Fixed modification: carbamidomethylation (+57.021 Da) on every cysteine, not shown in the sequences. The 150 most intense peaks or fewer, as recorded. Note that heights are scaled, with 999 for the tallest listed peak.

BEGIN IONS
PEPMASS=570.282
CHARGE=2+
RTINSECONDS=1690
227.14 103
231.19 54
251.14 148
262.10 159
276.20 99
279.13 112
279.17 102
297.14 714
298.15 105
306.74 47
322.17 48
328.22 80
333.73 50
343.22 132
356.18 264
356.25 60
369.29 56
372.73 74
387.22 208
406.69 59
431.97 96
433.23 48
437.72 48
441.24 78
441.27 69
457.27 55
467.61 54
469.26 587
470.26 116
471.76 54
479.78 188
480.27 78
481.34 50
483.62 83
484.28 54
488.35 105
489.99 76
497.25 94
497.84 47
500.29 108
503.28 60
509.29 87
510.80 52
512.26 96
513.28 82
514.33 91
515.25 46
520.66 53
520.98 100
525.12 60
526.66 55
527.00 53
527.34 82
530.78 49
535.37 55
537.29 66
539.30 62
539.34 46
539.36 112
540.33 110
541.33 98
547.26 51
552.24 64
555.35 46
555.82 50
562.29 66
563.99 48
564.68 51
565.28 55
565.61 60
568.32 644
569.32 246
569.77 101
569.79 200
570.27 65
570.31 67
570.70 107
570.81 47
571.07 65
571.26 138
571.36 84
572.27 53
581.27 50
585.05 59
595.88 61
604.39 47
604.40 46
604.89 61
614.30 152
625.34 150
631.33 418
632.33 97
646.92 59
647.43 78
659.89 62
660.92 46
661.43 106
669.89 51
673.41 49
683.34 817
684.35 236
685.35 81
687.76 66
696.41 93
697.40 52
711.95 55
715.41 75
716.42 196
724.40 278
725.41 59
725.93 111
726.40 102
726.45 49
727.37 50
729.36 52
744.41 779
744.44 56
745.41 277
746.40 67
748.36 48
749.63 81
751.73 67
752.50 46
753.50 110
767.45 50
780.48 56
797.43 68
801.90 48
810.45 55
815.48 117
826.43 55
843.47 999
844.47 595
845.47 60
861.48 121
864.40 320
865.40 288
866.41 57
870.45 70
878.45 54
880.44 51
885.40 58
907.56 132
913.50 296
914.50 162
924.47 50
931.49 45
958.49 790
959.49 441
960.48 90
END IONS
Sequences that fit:
#1 FKPEELVDY (99%)
Modified residues: none
Elemental formula: C54H78N10O17
Calculated monoisotopic mass: 1138.5546 Da
Matched intensity: 32%
Bonds covered: 6 of 8
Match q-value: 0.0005
Order taken from the database: F1-K2
Annotated peaks:
b2 276.20
y2-18 279.13
y2 297.14
b3-17 356.18
b4-18 484.28
y4 509.29
b5-17 614.30
b5 631.33
b5 M+1 632.33
b6-18 726.40
b6 744.41
y6 767.45
b7-17 826.43
b7 843.47
b7 M+1 844.47
y7 864.40
b8 958.49
b8 M+1 959.49

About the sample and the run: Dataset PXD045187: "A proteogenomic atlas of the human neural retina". The sample was prepared from Homo sapiens. The digestion used chymotrypsin. The measurements were made on timsTOF Pro 2. Fragment masses are of low resolution, good to about 0.5 m/z.